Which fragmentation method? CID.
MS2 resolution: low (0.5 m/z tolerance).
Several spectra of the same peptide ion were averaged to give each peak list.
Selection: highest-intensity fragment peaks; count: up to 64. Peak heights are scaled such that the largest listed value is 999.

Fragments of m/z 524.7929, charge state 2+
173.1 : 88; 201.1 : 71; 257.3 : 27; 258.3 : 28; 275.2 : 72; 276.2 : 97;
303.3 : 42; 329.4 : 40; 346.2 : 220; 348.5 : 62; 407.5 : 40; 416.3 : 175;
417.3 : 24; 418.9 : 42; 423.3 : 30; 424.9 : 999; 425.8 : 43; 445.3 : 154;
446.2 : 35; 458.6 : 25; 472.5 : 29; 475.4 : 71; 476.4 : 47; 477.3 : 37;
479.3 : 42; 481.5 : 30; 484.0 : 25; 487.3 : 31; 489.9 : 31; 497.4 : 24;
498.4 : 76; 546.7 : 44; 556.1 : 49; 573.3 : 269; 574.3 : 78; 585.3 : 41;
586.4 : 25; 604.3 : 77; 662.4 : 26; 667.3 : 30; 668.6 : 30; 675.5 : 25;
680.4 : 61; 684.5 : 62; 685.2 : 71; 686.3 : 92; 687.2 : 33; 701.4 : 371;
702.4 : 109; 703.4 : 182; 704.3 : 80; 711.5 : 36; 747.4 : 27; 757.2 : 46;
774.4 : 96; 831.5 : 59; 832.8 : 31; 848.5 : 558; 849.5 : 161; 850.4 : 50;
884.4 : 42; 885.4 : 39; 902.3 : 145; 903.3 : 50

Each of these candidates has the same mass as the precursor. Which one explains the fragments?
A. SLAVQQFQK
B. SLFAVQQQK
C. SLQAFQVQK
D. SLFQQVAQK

Option D. Per candidate, the matched b and y ions number 7 for A, 10 for B, 9 for C and 15 for D.

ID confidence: confident
Matched peaks: a2 at 173.1, b2 at 201.1, y2 at 275.2, y3 at 346.2, y7^2 at 424.9, y4 at 445.3, y4 iso1 at 446.2, y5 at 573.3, y5 iso1 at 574.3, b5 at 604.3, b6-NH3 at 686.3, b6-NH3 iso1 at 687.2, y6 at 701.4, y6 iso1 at 702.4, b6 at 703.4, b6 iso1 at 704.3, b7 at 774.4, y7-NH3 at 831.5, y7 at 848.5, y7 iso1 at 849.5, b8-H2O at 884.4